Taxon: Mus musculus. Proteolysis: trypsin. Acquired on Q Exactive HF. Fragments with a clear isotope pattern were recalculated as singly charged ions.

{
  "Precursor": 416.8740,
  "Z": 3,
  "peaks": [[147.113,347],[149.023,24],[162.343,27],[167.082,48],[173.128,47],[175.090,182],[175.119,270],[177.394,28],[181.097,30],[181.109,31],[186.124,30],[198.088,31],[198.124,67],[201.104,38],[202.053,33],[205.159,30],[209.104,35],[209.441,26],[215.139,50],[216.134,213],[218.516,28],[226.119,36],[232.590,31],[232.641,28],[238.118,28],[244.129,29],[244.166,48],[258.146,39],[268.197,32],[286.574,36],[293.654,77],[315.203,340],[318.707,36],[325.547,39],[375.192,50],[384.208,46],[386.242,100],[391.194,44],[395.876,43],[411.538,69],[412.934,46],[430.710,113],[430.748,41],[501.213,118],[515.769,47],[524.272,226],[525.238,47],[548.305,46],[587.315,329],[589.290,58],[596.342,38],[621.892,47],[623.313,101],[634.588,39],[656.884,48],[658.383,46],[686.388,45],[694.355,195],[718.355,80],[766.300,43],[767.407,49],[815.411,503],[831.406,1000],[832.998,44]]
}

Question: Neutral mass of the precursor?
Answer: It comes to 1247.600 Da, via (m/z − 1.00728) × 3.

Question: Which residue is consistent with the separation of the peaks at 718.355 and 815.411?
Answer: It works out to 97.056, which fits proline (P) (residue mass 97.053).

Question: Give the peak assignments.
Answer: 147.113 -> y1, 315.203 -> y3, 386.242 -> y4, 501.213 -> int PMGGSA, 515.769 -> y11²⁺, 587.315 -> y7, 589.290 -> y12²⁺, 718.355 -> y8, 815.411 -> y9

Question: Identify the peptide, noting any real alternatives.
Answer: AM(ox)SKPMGGSAPAK
Conf.: very high

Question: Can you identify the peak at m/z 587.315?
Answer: m/z: 587.315 | Ion: y7 | Description: the last 7 residues (GGSAPAK), charge 1+

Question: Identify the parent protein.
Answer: Cytoskeleton-associated protein 5 (Ckap5, A2AGT5), residues 1090 to 1102.

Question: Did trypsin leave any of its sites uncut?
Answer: It has none.

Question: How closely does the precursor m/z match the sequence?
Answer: m/z calculated: 416.8740. Resulting error: 0.0 ppm.